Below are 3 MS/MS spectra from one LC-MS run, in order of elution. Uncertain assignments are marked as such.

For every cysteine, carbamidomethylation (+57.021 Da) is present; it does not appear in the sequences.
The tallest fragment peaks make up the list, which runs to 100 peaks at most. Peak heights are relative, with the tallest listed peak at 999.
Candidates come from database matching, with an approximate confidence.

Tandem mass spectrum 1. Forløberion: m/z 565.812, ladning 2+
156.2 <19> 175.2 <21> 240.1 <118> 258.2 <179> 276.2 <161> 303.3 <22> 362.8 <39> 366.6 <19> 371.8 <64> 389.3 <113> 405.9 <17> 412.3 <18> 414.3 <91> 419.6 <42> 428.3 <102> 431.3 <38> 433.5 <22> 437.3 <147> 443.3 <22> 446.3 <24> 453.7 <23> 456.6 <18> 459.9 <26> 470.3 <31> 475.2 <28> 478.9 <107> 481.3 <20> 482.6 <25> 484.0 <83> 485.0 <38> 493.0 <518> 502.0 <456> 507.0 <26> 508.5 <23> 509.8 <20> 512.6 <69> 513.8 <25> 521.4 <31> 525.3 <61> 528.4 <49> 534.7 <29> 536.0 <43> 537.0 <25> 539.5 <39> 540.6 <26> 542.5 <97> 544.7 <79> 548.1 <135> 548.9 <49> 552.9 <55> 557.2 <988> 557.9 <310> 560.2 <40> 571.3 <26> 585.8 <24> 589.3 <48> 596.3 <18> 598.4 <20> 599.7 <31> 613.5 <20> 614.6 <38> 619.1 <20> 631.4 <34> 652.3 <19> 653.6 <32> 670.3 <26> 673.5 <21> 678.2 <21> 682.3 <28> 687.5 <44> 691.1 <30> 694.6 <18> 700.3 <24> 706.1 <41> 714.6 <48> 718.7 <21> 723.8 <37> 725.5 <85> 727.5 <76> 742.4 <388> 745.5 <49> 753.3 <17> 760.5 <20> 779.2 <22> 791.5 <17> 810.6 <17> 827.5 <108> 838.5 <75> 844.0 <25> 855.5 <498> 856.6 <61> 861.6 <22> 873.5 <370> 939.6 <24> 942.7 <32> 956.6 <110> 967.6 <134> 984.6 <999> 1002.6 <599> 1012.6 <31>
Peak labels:
y2 +EK	276.2
y3 +I	389.3
y5 +AE	589.3
y6 +R	745.5
y7 +Q	873.5
y7^2	437.3
y8 +E	1002.6
y8^2	502.0
b2 +KE	258.2
b5 +QRA	613.5
b6 +E	742.4
b7 +I	855.5
b8 +E	984.6
y6-H2O	727.5
b2-H2O	240.1
b4-NH3	525.3
b6-NH3	725.5
b7-NH3	838.5
b8-NH3	967.6
a7	827.5
a8	956.6
b7^2 or y7-H2O^2	428.3
b8^2 or y8-H2O^2	493.0
prec-H2O^2	557.2
Best candidate: KEQRAEIEK (98%)
Molecular formula: C47H83N15O17 | Precursor neutral mass: 1129.609 Da | Order taken from the database: none

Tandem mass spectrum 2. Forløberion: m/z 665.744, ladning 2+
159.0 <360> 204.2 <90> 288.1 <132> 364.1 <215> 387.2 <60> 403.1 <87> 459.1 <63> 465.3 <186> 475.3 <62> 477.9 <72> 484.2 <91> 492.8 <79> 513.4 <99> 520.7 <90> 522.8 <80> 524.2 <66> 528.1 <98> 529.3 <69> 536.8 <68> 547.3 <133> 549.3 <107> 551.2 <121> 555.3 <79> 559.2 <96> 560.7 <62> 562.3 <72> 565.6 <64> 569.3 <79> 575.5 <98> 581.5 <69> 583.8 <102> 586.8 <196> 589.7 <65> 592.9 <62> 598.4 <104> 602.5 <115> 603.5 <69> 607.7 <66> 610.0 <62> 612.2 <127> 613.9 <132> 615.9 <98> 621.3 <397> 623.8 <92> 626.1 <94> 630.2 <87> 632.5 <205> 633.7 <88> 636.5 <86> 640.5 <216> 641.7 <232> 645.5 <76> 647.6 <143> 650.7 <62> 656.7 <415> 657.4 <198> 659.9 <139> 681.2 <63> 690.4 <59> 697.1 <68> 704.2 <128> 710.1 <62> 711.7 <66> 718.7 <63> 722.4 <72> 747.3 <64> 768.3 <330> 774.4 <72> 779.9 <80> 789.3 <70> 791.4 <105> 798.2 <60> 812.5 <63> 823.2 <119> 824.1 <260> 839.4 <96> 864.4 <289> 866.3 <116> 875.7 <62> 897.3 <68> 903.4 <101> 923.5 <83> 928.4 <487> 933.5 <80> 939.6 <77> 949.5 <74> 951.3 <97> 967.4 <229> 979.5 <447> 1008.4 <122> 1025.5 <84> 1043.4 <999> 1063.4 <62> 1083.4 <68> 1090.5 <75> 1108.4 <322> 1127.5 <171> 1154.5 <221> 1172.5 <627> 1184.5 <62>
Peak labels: no ion series assigned
Best candidate: not identified
Precursor neutral mass: 1329.473 Da

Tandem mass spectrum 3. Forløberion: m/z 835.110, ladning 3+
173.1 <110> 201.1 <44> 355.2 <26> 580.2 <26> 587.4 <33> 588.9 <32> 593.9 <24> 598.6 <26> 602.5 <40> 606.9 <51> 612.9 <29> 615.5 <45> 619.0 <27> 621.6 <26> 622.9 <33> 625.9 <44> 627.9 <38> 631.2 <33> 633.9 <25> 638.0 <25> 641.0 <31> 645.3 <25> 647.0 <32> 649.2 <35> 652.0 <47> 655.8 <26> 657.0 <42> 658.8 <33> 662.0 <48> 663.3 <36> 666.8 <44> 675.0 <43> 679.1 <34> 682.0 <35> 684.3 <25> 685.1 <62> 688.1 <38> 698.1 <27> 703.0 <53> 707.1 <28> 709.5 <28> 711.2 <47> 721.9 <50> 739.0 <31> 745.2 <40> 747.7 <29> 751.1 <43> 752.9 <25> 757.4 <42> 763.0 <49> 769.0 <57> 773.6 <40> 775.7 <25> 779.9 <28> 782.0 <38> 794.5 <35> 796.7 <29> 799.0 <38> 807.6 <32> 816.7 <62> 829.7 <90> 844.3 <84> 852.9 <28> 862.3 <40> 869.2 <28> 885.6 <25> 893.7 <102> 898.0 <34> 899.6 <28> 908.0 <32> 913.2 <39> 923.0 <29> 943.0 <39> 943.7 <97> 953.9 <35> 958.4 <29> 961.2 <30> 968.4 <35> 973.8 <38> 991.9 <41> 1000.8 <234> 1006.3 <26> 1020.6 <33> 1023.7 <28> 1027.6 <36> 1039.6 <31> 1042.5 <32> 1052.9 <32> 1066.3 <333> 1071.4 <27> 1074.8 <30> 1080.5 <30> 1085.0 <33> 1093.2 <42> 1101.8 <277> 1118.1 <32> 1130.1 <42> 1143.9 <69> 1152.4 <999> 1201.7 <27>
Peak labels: no ion series assigned
Best candidate: not identified
Precursor neutral mass: 2502.308 Da

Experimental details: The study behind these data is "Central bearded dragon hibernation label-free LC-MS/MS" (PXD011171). Taxon: Pogona vitticeps. The study profiles transcriptome and proteome changes across the hibernation season in a reptile, the central bearded dragon. Brain, heart and skeletal muscle were taken from three male animals per time point; proteomics compared late hibernation with 2 months post-arousal using label-free quantification. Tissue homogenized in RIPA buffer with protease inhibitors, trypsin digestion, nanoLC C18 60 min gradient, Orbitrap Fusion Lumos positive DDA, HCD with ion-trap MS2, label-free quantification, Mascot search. Digestion enzyme: trypsin. The peptides were measured on Orbitrap Fusion Lumos. Low-resolution MS/MS; allow 0.5 m/z on fragment masses.